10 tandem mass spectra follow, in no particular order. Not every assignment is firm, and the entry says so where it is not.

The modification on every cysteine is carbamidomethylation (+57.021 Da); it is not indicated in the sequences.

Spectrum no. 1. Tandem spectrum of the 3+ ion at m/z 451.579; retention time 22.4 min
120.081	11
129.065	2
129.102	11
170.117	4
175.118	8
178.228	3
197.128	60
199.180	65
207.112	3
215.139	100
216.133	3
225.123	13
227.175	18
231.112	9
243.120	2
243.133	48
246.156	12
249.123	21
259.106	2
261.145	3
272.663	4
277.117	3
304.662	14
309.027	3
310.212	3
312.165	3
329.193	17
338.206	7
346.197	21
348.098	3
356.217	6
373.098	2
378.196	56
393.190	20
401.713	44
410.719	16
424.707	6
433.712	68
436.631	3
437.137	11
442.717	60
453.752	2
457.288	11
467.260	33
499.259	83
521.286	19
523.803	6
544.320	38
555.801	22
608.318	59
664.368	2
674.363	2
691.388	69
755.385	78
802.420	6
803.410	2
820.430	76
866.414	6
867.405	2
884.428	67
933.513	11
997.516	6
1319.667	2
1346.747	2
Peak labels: 120.081: imm(F) | 175.118: y1 | 199.180: int. LI-CO | 215.139: a2 | 216.133: int. SK | 225.123: b2-H2O | 227.175: int. LI | 243.133: b2 | 246.156: y2 | 249.123: int. EF-CO | 259.106: int. EF-H2O | 261.145: y4²⁺ | 272.663: y5-CH4SO²⁺ | 277.117: int. EF | 304.662: y5²⁺ | 329.193: y3-CH4SO | 338.206: b3-H2O | 346.197: y6-CH4SO²⁺ | 356.217: b3 | 378.196: y6²⁺ | 393.190: y3 | 410.719: y7-CH4SO²⁺ | 433.712: y7-H2O²⁺ | 442.717: y7²⁺ | 457.288: y4-CH4SO | 467.260: y8-CH4SO²⁺ | 499.259: y8²⁺ | 521.286: y4 | 523.803: y9-CH4SO²⁺ | 544.320: y5-CH4SO | 555.801: y9²⁺ | 608.318: y5 | 691.388: y6-CH4SO | 755.385: y6 | 820.430: y7-CH4SO | 866.414: y7-H2O | 867.405: y7-NH3 | 884.428: y7 | 933.513: y8-CH4SO | 997.516: y8
Proposed peptides:
  ELIIEFSKM(+15.99)AR, 99%
Intensity explained: 86%
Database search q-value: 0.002
Taxon: Homo sapiens

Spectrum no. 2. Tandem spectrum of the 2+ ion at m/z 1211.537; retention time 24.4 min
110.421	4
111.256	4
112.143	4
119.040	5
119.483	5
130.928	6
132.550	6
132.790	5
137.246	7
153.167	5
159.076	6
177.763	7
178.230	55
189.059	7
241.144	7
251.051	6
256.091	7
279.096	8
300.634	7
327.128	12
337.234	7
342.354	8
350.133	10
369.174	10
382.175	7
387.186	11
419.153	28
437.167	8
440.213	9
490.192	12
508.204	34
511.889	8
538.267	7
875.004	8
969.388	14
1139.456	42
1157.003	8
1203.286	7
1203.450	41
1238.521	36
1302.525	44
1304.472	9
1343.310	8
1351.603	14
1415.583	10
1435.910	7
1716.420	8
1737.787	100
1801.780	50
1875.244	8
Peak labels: 159.076: b2 | 350.133: int. AYD | 387.186: int. PSTT | 419.153: b4-H2O | 437.167: b4 | 490.192: b5-H2O | 508.204: b5 | 969.388: y9 | 1139.456: y11-CH4SO | 1203.450: y11 | 1238.521: y12-CH4SO | 1302.525: y12 | 1351.603: y13-CH4SO | 1415.583: y13 | 1737.787: y17-CH4SO | 1801.780: y17
Proposed peptides:
  SAYDALPSTTIVSM(+15.99)ACCASGSTR, 90%
Intensity explained: 62%
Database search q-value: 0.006
Taxon: Homo sapiens

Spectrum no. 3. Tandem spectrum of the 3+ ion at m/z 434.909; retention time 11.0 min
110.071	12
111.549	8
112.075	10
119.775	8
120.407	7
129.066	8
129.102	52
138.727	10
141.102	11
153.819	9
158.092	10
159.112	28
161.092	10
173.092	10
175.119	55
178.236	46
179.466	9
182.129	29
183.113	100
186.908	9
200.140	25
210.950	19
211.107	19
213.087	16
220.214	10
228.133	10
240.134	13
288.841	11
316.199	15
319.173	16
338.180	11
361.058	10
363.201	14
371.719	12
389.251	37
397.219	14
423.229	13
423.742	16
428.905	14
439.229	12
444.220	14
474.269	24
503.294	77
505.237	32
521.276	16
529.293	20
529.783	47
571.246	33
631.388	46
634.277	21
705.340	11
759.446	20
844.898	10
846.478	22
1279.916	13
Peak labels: 158.092: y1-NH3 | 175.119: y1 | 200.140: a2 | 211.107: b2-NH3 | 228.133: b2 | 316.199: y5²⁺ | 338.180: b3-H2O | 371.719: y6-NH3²⁺ | 389.251: y3 | 423.742: y7²⁺ | 428.905: precursor-H2O³⁺ | 439.229: b4-H2O | 474.269: y8²⁺ | 503.294: y4 | 529.293: y9-H2O²⁺ | 529.783: y9-NH3²⁺ | 631.388: y5 | 759.446: y6 | 846.478: y7
Proposed peptides:
  QVQTSQKNTLR, 99%
Intensity explained: 43%
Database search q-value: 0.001
Taxon: Homo sapiens

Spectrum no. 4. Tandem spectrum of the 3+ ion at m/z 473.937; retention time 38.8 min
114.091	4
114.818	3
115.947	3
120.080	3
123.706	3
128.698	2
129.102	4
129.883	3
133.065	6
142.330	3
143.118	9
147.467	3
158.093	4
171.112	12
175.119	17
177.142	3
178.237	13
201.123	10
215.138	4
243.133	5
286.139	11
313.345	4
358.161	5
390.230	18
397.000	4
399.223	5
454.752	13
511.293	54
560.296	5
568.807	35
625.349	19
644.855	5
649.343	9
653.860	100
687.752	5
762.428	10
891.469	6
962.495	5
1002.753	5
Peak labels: 143.118: a2 | 158.093: y1-NH3 | 171.112: b2 | 175.119: y1 | 215.138: int. IE-CO | 243.133: int. IE | 286.139: int. GLD | 358.161: int. DIE | 390.230: y6²⁺ | 399.223: b4 | 454.752: y7²⁺ | 511.293: y8²⁺ | 560.296: y9-NH3²⁺ | 568.807: y9²⁺ | 625.349: y10²⁺ | 644.855: y11-H2O²⁺ | 649.343: y5-NH3 | 653.860: y11²⁺ | 762.428: y6-NH3 | 891.469: y7-NH3
Proposed peptides:
  LGLDIEIATYRR, 99%
Intensity explained: 80%
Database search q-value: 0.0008

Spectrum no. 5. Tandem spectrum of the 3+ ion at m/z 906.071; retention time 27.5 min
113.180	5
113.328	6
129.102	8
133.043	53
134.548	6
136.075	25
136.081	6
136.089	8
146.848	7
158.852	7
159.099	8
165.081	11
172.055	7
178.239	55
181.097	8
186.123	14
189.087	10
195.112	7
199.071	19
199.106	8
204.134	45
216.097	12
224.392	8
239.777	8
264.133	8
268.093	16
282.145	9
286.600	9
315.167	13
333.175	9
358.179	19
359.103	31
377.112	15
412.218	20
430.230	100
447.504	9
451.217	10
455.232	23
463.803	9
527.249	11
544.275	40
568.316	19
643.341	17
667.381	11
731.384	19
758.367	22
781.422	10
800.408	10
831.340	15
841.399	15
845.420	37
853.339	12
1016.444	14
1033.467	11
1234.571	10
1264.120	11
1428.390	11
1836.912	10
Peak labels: 129.102: y1-H2O | 133.043: imm(C(cam)) | 136.075: imm(Y) | 181.097: int. PT-H2O | 186.123: y2-H2O | 189.087: a2 | 195.112: int. PP | 199.071: b2-H2O | 199.106: int. PT | 204.134: y2 | 315.167: y3-H2O | 333.175: y3 | 358.179: int. PLM(+15.99) | 359.103: b3-H2O | 377.112: b3 | 412.218: y4-H2O | 430.230: y4 | 455.232: int. PPLM(+15.99) | 527.249: y5-NH3 | 544.275: y5 | 568.316: int. PPLM(+15.99)L | 643.341: y6 | 731.384: int. PPLM(+15.99)LY | 758.367: y7 | 831.340: b7 | 1016.444: y9-NH3 | 1033.467: y9
Proposed peptides:
  DTCPPLM(+15.99)LYNPTTYQM(+15.99)DVNPEGK, 90%
Intensity explained: 62%
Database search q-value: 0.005
Taxon: Homo sapiens

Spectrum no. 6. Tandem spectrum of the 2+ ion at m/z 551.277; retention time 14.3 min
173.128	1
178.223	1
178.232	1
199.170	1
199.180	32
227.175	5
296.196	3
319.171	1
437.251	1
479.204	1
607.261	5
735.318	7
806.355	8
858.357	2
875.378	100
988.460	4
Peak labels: no ion series assigned
Proposed peptides: unassigned

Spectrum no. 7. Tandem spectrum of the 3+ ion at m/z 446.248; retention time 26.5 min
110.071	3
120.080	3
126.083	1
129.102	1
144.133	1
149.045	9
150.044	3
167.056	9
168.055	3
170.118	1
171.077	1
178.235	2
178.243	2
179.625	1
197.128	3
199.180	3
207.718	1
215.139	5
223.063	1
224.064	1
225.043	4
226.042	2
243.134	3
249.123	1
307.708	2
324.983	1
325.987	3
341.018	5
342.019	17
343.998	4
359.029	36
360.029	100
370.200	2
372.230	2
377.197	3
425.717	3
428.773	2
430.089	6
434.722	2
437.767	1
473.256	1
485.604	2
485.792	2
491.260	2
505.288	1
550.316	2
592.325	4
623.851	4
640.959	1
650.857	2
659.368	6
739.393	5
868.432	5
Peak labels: 120.080: imm(F) | 215.139: a2 | 243.134: b2 | 370.200: y6²⁺ | 377.197: y3 | 425.717: y7-H2O²⁺ | 434.722: y7²⁺ | 491.260: y8²⁺ | 505.288: y4 | 592.325: y5 | 739.393: y6 | 868.432: y7
Proposed peptides:
  ELIIEFSKMAR, 90%
Intensity explained: 13%
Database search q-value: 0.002
Taxon: Homo sapiens

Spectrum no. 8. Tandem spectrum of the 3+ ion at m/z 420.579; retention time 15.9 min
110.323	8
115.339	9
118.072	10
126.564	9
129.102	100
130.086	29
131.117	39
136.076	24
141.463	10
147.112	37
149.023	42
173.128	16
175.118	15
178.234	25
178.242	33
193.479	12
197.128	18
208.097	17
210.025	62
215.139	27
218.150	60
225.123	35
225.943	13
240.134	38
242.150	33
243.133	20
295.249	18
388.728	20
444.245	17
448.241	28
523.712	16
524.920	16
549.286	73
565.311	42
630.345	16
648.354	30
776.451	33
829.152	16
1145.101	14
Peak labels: 129.102: y1-H2O | 130.086: y1-NH3 | 147.112: y1 | 215.139: int. LE-CO | 218.150: y2 | 225.123: b2-NH3 | 242.150: b2 | 243.133: int. LE | 388.728: y7²⁺ | 444.245: y8-H2O²⁺ | 448.241: y4 | 549.286: y5 | 565.311: y10-NH3²⁺ | 630.345: y6-H2O | 648.354: y6 | 776.451: y7
Proposed peptides:
  LQLEKVTTEAK, 99%
Intensity explained: 56%
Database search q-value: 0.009

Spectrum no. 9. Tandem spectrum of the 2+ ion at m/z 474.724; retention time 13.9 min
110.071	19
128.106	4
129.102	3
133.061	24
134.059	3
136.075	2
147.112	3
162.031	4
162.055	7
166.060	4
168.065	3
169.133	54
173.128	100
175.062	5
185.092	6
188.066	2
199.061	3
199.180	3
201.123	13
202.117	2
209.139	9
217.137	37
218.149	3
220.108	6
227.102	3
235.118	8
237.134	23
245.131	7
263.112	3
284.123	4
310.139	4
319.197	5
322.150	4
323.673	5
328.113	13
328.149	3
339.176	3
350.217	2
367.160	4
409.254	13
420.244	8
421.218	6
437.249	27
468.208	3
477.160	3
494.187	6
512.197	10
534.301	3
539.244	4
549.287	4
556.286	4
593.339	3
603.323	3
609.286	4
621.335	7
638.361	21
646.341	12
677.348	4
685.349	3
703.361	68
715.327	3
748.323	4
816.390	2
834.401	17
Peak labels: no ion series assigned
Proposed peptides: unknown

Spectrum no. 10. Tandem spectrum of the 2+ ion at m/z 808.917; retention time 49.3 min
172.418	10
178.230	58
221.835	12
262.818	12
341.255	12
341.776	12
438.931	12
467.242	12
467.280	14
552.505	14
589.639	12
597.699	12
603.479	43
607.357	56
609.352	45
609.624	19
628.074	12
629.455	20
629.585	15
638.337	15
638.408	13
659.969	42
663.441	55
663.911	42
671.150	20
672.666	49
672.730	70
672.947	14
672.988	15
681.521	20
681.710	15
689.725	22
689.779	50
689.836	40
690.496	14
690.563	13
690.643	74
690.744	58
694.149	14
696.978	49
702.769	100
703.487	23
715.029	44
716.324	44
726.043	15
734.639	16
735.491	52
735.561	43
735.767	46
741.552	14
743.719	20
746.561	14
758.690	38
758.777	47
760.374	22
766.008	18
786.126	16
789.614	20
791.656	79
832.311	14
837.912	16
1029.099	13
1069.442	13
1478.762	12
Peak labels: no ion series assigned
Proposed peptides: unassigned

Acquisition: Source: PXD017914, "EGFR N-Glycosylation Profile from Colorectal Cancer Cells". Biological source: Homo sapiens. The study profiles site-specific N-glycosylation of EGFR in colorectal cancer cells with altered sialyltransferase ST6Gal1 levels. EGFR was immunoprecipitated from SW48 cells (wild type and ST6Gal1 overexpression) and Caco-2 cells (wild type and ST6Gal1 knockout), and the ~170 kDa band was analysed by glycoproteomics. Proteins were proteolysed with trypsin. The fragmentation method was HCD, and the measurements were made on Orbitrap Fusion.